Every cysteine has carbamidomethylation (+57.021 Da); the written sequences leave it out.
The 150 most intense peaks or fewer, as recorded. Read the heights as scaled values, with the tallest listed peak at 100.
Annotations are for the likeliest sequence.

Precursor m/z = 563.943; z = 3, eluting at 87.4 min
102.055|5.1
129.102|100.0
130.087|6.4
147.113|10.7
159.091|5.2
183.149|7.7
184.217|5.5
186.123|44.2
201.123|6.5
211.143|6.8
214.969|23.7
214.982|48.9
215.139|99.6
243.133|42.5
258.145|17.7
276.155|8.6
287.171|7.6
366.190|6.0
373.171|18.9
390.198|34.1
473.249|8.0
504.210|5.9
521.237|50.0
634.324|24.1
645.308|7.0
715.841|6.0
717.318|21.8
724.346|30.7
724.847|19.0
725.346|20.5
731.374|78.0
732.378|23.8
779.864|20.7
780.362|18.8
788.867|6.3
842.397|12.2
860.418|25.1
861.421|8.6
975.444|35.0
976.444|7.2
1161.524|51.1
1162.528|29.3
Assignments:
102.055 → imm E
129.102 → y1-H2O+
130.087 → y1-NH3+
147.113 → y1+
159.091 → imm W
183.149 → internal-PL-CO
186.123 → internal-GK
211.143 → internal-PL
215.139 → a2+
243.133 → b2+
258.145 → y2-H2O+
276.155 → y2+
287.171 → internal-TGK
366.190 → y6++
373.171 → y3-NH3+
390.198 → y3+
473.249 → internal-TGKW
504.210 → y4-NH3+
521.237 → y4+
634.324 → y5+
645.308 → y10++
724.346 → y12++
724.847 → y12++ M+1
725.346 → y12++ M+2
731.374 → y6+
732.378 → y6+ M+1
779.864 → y13-H2O++
780.362 → y13-H2O++ M+1
788.867 → y13++
860.418 → y7+
861.421 → y7+ M+1
975.444 → y8+
976.444 → y8+ M+1
1161.524 → y9+
1162.528 → y9+ M+1
Putative IDs:
1. IETGKWDEPLMNEK | high
Calculated mass: 1688.8080 Da
Residues the ladder does not order: T3-G4

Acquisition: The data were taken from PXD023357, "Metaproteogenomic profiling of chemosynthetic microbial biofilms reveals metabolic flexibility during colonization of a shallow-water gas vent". The sample: organism: microbial mat metagenome (Epsilon- and Gammaproteobacteria); material: filamentous microbial biofilm; setting: shallow-water marine gas vent, about 3 m depth; extract: total protein, Laemmli buffer and urea, in-gel trypsin digest; method: label-free nanoLC-MS/MS, C18, Q Exactive HF, data-dependent acquisition. Digestion protease: trypsin.